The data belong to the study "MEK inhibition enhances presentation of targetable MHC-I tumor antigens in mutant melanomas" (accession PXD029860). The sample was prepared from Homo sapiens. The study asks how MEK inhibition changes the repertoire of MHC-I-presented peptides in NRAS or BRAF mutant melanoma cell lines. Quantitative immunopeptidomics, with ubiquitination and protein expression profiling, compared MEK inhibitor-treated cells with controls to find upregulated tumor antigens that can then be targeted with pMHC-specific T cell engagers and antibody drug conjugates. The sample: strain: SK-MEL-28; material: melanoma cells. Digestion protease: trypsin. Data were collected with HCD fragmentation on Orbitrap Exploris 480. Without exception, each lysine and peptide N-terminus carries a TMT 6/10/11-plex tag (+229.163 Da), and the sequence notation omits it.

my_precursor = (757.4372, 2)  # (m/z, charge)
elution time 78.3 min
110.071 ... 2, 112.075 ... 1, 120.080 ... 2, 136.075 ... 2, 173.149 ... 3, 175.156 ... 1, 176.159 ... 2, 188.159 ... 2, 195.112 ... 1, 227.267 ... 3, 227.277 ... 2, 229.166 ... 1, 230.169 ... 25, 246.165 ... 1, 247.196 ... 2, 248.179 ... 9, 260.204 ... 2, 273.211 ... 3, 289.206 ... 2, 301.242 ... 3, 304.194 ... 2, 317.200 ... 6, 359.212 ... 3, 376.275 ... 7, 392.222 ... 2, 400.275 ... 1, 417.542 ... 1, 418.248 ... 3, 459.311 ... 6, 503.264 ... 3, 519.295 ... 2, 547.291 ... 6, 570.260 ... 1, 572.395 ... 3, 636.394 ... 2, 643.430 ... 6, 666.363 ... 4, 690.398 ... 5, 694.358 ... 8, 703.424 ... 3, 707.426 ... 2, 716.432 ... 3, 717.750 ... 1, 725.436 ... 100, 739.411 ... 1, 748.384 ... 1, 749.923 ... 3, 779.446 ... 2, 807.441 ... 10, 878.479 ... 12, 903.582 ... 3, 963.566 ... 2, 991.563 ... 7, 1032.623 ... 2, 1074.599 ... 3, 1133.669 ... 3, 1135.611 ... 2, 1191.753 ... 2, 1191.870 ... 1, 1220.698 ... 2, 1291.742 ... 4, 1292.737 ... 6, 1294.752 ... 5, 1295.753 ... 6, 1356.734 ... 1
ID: STEFLALM(+15.99)K (99%)
Calculated mass: 1512.8627 Da
Share of listed intensity explained: 72%
Backbone bonds with an ion: 8 of 8
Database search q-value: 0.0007
From protein: Cytoplasmic dynein 1 heavy chain 1 (DYNC1H1, Q14204)
Protein's organism: Homo sapiens
Specificity: one end was not made by the enzyme
Stretches of unproven order: none
Ion assignments:
| m/z | ion |
|---|---|
| 725.436 | prec-CH4SO 2+ |
| 230.169 | cleaved tag |
| 878.479 | b6 |
| 807.441 | b5 |
| 694.358 | b4 |
| 376.275 | y1 |
| 991.563 | b7 |
| 547.291 | b3 |
| 317.200 | b1 |
| 643.430 | y4-CH4SO |
| 459.311 | y2-CH4SO |
| 690.398 | y4-NH3 |
| 666.363 | a4 |
| 903.582 | y6-CH4SO |
| 418.248 | b2 |
| 1074.599 | b8-CH4SO |
| 572.395 | y3-CH4SO |
| 1133.669 | y8-CH4SO |
| 707.426 | y4 |
| 289.206 | a1 |
| 519.295 | a3 |
| 779.446 | a5 |
| 963.566 | a7 |
| 1032.623 | y7-CH4SO |
| 120.080 | imm. F |
| 636.394 | y3 |